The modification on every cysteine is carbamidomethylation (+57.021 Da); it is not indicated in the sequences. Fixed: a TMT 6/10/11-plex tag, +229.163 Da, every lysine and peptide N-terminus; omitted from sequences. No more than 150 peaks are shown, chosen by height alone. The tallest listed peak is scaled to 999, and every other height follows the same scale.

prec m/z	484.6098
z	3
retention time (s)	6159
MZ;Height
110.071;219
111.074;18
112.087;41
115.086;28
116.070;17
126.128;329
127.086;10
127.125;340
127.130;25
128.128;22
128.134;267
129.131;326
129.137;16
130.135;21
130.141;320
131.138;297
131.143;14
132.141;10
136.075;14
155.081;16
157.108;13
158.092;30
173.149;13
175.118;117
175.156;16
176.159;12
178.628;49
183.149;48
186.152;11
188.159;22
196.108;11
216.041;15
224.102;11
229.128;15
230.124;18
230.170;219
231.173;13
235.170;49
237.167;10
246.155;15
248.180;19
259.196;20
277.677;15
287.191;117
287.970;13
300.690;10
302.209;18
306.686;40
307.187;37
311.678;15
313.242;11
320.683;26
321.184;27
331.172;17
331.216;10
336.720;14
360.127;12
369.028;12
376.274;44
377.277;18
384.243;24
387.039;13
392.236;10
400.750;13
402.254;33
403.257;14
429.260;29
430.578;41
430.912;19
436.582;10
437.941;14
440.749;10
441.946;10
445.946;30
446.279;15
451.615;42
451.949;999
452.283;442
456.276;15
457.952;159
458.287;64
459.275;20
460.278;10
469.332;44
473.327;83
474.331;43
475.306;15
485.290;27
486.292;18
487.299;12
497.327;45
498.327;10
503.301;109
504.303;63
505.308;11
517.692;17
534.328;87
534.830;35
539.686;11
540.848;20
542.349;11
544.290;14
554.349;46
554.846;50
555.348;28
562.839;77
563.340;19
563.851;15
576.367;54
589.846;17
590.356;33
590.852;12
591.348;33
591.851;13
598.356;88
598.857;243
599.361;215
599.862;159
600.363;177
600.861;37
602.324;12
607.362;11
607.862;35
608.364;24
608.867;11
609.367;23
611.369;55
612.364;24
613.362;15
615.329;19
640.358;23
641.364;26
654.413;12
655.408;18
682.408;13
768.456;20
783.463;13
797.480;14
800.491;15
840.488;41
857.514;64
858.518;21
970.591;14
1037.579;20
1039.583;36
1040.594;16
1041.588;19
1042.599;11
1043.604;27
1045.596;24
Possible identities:
1) GPIGGAS[+79.9663]KAR, probability 0.99
Mods: phosphorylation on S7 | Molecular formula: C54[13C]8H109N16[15N]2O19P | Precursor mass error: +0.9 ppm | Matched intensity: 57% | Cleavages seen: 9 of 9 | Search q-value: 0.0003 | Source protein: Intraflagellar transport protein 122 homolog (IFT122, H9CTG6) | Protein's organism: Chlamydomonas reinhardtii | Precursor neutral mass: 1450.808 Da | Order taken from the database: none
Ions assigned:
mz,ion
175.118,y(1)
246.155,y(2)
302.209,y(3)++
287.191,b(1)
384.243,b(2)
497.327,b(3)
554.349,b(4)
611.369,b(5)
682.408,b(6)
157.108,y(1)-H2O
158.092,y(1)-NH3
229.128,y(2)-NH3
336.720,y(4)-H3PO4++
800.491,y(6)-H3PO4
400.750,y(6)-H3PO4++
857.514,y(7)-H3PO4
429.260,y(7)-H3PO4++
970.591,y(8)-H3PO4
534.328,y(9)-H3PO4++
554.846,b(8)-H3PO4++
259.196,a(1)
469.332,a(3)
654.413,a(6)
451.949,prec-H3PO4+++
112.087,imm. R-NH3
230.170,whole tag
126.128,reporter ion
127.125,reporter ion
127.130,reporter ion
128.128,reporter ion
128.134,reporter ion
129.131,reporter ion
129.137,reporter ion
130.135,reporter ion
130.141,reporter ion
131.138,reporter ion
131.143,reporter ion
132.141,reporter ion 13C
231.173,whole tag 13C
452.283,prec-H3PO4+++ 13C
498.327,b(3) 13C
534.830,y(9)-H3PO4++ 13C
555.348,b(8)-H3PO4++ 13C
858.518,y(7)-H3PO4 13C

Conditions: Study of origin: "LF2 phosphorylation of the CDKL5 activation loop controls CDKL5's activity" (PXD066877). Material from Chlamydomonas reinhardtii was analysed. Recorded for this sample: method: TMT 6-plex, Q Exactive Plus. Proteolysis: trypsin. For these spectra the fragmentation method was HCD.